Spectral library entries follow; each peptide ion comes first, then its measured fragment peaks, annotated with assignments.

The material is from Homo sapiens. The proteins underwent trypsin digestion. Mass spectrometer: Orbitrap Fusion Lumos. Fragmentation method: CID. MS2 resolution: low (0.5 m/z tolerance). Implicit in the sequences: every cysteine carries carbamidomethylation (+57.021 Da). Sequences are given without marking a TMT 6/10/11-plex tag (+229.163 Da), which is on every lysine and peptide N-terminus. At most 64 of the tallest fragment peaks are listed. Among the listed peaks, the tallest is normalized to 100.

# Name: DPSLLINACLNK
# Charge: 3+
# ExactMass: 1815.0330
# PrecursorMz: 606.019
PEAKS
360.17, 7; 376.31, 73 <y1>; 377.28, 8 <y1 M+1>; 378.23, 8; 378.87, 5; 382.45, 13 <y4^2>; 409.33, 4; 418.00, 9 <y5^2>;
434.99, 30 <b6^2>; 457.84, 8; 463.31, 5; 466.46, 5; 473.32, 9 <y2-NH3>; 474.64, 10; 475.29, 8; 489.40, 24;
490.39, 67 <y2>; 491.49, 34; 492.33, 9; 518.61, 5; 519.33, 9; 527.61, 100 <b8^2>; 528.41, 6; 535.61, 5;
536.35, 6; 553.52, 6; 558.24, 12; 562.18, 27; 576.26, 6; 585.29, 7; 586.57, 15; 588.41, 5;
589.91, 6; 590.69, 6; 594.81, 30; 597.29, 15; 599.23, 10; 600.50, 8; 618.71, 44; 619.52, 6;
624.44, 4 <b4-H2O>; 636.47, 16; 642.43, 6 <b4>; 655.73, 9; 664.21, 24 <b10^2>; 677.82, 6; 721.38, 9; 723.34, 22;
755.51, 19 <b5>; 756.52, 14; 763.49, 20 <y4>; 764.48, 12 <y4 M+1>; 765.51, 9; 835.53, 6; 836.41, 37; 852.58, 7;
868.60, 18 <b6>; 869.63, 16; 879.59, 5; 949.57, 6; 982.64, 5 <b7>; 983.65, 6; 1053.67, 6 <b8>; 1054.68, 8
How sure: 99%

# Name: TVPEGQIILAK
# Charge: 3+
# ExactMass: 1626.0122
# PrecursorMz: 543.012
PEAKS
173.16, 1; 227.19, 1; 337.33, 5 <y4^2>; 357.64, 2; 375.48, 2; 376.36, 43 <y1>; 377.34, 3 <y1 M+1>; 378.62, 1;
386.33, 2; 393.85, 3 <y5^2>; 421.36, 5 <b6^2>; 429.36, 5 <y2-H2O>; 430.29, 2; 446.55, 2; 447.38, 60 <y2>; 448.53, 8 <y2 M+1>;
457.56, 1; 459.62, 1; 460.94, 1; 463.82, 2; 468.70, 1; 469.38, 1; 477.86, 57 <b7^2>; 479.04, 1;
489.37, 1; 490.37, 3; 498.50, 1; 504.35, 4; 512.79, 8; 513.52, 1; 515.74, 2; 520.33, 3;
522.32, 1; 525.26, 5 <b8-H2O^2>; 526.26, 1; 527.90, 1; 530.87, 1; 531.56, 4; 533.68, 1; 534.40, 73 <b8^2>;
535.41, 1; 537.16, 4 <precursor-H2O^3>; 559.49, 1; 560.47, 41 <y3>; 561.42, 4 <y3 M+1>; 582.22, 1; 590.29, 2; 591.00, 100 <b9^2>;
598.72, 1; 603.41, 7; 626.53, 78 <b10^2>; 627.46, 1; 643.55, 1; 653.19, 2; 673.51, 14 <y4>; 674.51, 2 <y4 M+1>;
702.92, 3; 714.41, 3; 771.44, 2; 824.50, 3 <b6-NH3>; 841.51, 9 <b6>; 842.54, 1 <b6 M+1>; 954.56, 9 <b7>; 955.54, 1 <b7 M+1>
How sure: 99%